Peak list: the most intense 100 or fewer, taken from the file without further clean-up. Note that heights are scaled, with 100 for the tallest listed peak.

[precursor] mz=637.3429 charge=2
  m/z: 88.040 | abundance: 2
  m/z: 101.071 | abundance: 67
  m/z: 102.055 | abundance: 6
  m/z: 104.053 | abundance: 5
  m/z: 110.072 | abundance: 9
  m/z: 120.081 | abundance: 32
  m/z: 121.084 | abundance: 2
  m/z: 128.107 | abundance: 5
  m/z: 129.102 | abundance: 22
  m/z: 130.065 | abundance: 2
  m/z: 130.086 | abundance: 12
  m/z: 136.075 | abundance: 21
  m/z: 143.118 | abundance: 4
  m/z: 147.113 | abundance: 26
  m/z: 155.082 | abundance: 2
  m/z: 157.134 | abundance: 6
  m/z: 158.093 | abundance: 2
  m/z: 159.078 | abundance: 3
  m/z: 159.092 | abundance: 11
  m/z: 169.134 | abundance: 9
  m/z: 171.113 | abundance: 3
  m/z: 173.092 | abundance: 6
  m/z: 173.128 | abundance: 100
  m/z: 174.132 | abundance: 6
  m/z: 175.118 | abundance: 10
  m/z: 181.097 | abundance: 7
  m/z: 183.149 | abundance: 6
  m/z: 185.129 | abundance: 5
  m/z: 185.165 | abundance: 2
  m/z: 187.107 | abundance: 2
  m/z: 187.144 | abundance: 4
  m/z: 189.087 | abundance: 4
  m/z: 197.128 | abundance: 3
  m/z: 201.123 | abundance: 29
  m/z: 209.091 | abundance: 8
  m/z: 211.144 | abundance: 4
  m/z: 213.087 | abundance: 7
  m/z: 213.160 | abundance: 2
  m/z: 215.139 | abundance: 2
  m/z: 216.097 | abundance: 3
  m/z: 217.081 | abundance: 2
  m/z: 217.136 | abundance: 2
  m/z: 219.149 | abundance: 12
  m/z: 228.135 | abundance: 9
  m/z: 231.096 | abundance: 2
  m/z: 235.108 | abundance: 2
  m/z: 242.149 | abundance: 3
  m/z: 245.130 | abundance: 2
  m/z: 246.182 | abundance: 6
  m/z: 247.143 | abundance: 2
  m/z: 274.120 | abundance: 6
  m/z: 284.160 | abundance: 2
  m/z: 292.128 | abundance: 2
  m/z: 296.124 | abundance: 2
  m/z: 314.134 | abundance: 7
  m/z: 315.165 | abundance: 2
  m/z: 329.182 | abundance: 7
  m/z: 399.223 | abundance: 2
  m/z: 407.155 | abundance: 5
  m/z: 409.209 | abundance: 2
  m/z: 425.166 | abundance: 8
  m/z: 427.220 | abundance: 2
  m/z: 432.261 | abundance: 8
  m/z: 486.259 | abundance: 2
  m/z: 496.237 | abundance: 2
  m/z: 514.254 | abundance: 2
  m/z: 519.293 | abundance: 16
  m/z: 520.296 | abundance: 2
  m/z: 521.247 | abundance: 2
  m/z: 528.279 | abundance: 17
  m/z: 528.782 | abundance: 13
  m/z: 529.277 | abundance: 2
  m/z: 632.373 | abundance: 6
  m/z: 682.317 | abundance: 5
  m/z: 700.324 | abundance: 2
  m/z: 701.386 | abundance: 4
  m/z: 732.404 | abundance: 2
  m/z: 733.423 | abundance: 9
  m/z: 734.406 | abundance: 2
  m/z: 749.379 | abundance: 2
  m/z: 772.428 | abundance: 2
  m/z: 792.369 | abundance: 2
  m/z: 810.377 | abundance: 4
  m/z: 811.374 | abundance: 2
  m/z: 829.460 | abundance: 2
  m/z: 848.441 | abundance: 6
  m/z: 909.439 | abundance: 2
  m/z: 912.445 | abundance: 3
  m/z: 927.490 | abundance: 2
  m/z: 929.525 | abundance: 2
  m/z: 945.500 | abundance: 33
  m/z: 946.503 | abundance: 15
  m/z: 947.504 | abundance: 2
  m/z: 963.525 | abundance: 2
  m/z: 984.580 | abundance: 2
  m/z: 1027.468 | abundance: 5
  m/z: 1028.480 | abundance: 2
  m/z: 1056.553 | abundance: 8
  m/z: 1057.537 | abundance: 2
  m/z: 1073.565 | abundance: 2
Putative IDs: {"TVQPDTLSWVK": 0.99}
Mods: none | Elemental formula: C58H92N14O18 | Precursor error: -0.1 ppm | Intensity explained: 63% | Bonds covered: 9 of 10 | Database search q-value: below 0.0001 | Species: Glycine max | Measured neutral mass: 1272.671 Da | Residues whose order the peaks leave open: T1-V2
Identified fragments:
mz,ion
88.040,immonium D
101.071,immonium Q
129.102,y1-H2O
130.086,y1-NH3
147.113,y1
159.092,immonium W
173.128,a2
174.132,a2 isotope
187.144,int(TL-CO)
189.087,int(DT-CO)
197.128,int(TL-H2O)
201.123,b2
213.087,int(PD)
215.139,int(TL)
217.081,int(DT)
228.135,int(VQ)
246.182,y2
274.120,int(SW)
296.124,int(PDT-H2O)
314.134,int(PDT)
329.182,b3
409.209,b4-NH3
427.220,int(PDTL)
432.261,y3
514.254,int(PDTLS)
519.293,y4
520.296,y4 isotope
528.279,y9-H2O^2
528.782,y9-H2O^2 isotope
632.373,y5
733.423,y6
848.441,y7
927.490,y8-H2O
945.500,y8
946.503,y8 isotope
947.504,y8 2nd isotope
1073.565,y9

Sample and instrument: The sample originates from Glycine max. The sample: material: leaf; setting: growth chamber, vermiculite; time: 28 days after planting. Digestion protease: trypsin. The experiment used Q Exactive HF as its mass spectrometer.